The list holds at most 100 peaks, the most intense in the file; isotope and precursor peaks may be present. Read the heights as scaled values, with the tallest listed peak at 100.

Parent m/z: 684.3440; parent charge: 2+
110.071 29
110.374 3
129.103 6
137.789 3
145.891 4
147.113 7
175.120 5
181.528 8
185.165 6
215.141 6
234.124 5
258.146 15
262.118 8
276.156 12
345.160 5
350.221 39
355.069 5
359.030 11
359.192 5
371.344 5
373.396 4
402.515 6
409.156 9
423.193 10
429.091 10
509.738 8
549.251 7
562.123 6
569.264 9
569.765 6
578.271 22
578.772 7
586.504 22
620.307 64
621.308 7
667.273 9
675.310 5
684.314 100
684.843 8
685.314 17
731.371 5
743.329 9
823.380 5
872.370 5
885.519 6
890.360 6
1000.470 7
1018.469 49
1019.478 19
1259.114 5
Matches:
1) VLHPDKETGDEK [good, 90%]
Mods: none
Molecular formula: C58H94N16O22
Calculated monoisotopic mass: 1366.6729 Da
Precursor mass error: +0.4 ppm
Backbone bonds with an ion: 5 of 11
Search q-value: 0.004
Protein's organism: Drosophila melanogaster
Residues the ladder does not order: V1-L2, P4-E7, T8-D10
Ions assigned:
y9 1018.469
b3 350.221
imm. H 110.071
y10^2 578.271
y9+i 1019.478
y2-18 258.146
y2 276.156
y10-18^2 569.264
y9^2 509.738
y5 549.251
y1 147.113
y10^2+i 578.772
a2 185.165
y1-18 129.103
y10-18^2+i 569.765
int(KET) 359.192

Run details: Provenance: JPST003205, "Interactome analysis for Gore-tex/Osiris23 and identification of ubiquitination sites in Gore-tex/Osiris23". The biological material was derived from Drosophila melanogaster. Sample details: strain: Schneider 2 (S2) cells; material: cultured cells; medium: Sf-900II serum-free medium. Peptides were generated by digestion with trypsin.